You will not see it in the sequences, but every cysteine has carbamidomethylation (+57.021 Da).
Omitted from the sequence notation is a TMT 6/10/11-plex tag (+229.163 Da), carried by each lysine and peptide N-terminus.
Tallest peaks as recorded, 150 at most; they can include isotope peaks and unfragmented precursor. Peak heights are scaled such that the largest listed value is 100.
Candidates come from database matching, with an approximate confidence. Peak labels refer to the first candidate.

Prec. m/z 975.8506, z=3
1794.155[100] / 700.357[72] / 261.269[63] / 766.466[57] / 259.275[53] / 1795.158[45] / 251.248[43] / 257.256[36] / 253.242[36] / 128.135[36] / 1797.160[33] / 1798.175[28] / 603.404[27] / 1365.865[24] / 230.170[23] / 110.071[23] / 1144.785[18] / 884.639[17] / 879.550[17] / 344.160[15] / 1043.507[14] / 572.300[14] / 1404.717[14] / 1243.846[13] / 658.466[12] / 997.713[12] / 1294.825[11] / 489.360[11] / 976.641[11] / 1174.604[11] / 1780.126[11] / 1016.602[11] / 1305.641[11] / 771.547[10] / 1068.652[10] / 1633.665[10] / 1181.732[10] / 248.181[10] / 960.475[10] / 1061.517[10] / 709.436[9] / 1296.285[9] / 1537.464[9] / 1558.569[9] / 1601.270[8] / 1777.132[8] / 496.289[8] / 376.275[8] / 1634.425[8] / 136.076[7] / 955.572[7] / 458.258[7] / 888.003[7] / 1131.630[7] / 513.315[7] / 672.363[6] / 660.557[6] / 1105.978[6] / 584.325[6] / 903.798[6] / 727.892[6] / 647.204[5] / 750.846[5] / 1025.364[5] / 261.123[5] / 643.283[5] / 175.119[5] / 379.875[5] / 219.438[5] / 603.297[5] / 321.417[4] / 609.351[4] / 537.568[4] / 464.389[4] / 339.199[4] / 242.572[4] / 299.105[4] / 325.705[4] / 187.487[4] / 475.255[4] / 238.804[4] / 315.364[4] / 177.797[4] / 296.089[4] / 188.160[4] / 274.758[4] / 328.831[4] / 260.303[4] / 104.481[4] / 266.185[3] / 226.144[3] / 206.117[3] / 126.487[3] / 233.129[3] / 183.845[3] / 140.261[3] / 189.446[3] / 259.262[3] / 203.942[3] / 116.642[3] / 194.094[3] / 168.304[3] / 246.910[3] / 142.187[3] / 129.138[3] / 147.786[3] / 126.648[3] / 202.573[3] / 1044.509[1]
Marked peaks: {"376.275": "y1 +K", "489.360": "y2 +L", "603.404": "y3 +N", "766.466": "y4 +Y", "879.550": "y5 +I", "1016.602": "y6 +H", "1131.630": "y7 +D", "458.258": "b3 +GGN", "572.300": "b4 +N", "700.357": "b5 +Q", "960.475": "b7 +PY", "1061.517": "b8 +T", "1174.604": "b9 +L", "1305.641": "b10 +M", "1404.717": "b11 +V", "1043.507": "b8-H2O", "672.363": "a5", "475.255": "int. PYTL", "110.071": "imm. H", "136.076": "imm. Y", "230.170": "tag ion", "128.135": "reporter ion", "129.138": "reporter ion", "1044.509": "b8-H2O 13C"}
Peptide: GGNNQPYTLMVLYNDHIYNLK (firm)
Mods: only the fixed ones | Formula: C127[13C]8H207N31[15N]2O37S | Monoisotopic mass: 2924.5260 Da | Intensity explained: 30% | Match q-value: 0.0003 | Protein: SH2 domain-containing protein (MGAL_10B042320, A0A8B6F025) | Protein positions: 631-651 | Residues the ladder does not order: G1-N3, P6-Y7, L12-N14
Likely also present: KAIIIFVPVPQLR, 2+, precursor 976.65. Ions: y1 175.119, y4 513.315, b2 658.466, y6 709.436, b3 771.547, b4 884.639, y8 955.572, b5 997.713, y9 1068.652, b6 1144.785, y10 1181.732, b7 1243.846, y11 1294.825, y12 1365.865

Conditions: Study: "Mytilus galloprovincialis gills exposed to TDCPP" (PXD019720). Sample source (organism): Mytilus galloprovincialis. The sample: run type: fraction series; material: gills; mixed conditions: control, solvent control (acetone) and TDCPP 10 µg/L at 7 and 28 days; extract: high pH reversed-phase peptide fraction; fraction: fraction 8. Enzyme used for proteolysis: trypsin. The spectra were recorded on LTQ Orbitrap Elite.